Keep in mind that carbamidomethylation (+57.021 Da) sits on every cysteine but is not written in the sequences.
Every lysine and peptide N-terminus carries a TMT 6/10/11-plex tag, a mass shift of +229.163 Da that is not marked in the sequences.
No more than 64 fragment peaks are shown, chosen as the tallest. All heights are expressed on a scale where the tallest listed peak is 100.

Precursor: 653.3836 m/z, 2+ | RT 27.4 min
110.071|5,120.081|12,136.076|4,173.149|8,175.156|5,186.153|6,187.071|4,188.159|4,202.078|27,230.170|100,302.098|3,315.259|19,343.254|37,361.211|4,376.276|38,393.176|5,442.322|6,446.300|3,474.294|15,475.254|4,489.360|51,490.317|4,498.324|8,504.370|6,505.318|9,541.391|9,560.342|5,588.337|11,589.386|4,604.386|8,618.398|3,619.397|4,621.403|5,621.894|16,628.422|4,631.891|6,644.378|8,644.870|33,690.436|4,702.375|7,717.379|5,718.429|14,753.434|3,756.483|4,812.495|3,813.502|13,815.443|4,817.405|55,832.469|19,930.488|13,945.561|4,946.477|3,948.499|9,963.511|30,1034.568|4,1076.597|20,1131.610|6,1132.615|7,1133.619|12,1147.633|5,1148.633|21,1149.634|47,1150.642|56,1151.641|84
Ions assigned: {"230.170": "tag ion", "361.211": "b_1", "376.276": "y_1", "475.254": "b_2", "489.360": "y_2", "560.342": "a_3", "588.337": "b_3", "604.386": "y_3", "644.378": "parent-H2O++", "644.870": "parent-NH3++", "702.375": "b_4", "718.429": "y_4", "813.502": "y_5-H2O", "817.405": "b_5", "930.488": "b_6", "945.561": "y_6"}
Best candidate: MNLNDLK
Estimated confidence: 0.95
Alternatives: nothing close
Elemental formula: C51[13C]8H102N12[15N]2O16S; Theoretical neutral mass: 1304.7528 Da; Intensity explained: 38%; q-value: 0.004; From protein: chorismate mutase (EU348_21155, A0A411DT62); Order not fixed by the main ion series: none

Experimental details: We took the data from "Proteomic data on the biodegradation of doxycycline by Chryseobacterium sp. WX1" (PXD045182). In terms of species, the sample is from Chryseobacterium sp. P567. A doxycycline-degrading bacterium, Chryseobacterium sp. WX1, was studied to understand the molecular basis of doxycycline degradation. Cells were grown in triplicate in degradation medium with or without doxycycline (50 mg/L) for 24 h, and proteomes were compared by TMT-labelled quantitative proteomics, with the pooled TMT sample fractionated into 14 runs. Experimental condition: strain: WX1; material: cells; time: 24 h; medium: doxycycline degradation medium. Cleaved with trypsin. Instrument = Orbitrap Exploris 480; fragmentation = HCD.